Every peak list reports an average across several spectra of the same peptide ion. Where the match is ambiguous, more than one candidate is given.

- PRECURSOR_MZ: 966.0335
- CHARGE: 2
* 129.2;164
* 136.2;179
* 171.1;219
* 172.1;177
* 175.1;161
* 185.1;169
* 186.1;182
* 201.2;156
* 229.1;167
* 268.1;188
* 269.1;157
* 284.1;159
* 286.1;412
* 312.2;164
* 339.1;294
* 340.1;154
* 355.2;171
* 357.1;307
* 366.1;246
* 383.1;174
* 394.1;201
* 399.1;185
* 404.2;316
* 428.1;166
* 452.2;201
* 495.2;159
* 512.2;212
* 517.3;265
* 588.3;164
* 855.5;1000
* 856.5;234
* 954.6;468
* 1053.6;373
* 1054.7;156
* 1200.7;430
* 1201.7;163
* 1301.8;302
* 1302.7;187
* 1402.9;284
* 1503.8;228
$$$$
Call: GNNAATTTFVVPAVALSLGK (confidence 0.99)
Order not fixed by the main ion series: G1-N3, P12-V14, S17-K20
Matched peaks: 404.2: y4, 517.3: y5, 588.3: y6, 855.5: y9, 954.6: y10, 1053.6: y11, 1200.7: y12, 1301.8: y13, 1402.9: y14, 1503.8: y15, 286.1: b3, 357.1: b4, 428.1: b5, 186.1: y2-H2O, 268.1: b3-H2O, 339.1: b4-H2O, 512.2: b6-NH3, 856.5: y9 13C, 1054.7: y11 13C, 1201.7: y12 13C, 1302.7: y13 13C

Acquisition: Sample species: Zea mays. Which fragmentation method? HCD. Low-resolution MS/MS; allow 0.5 m/z on fragment masses.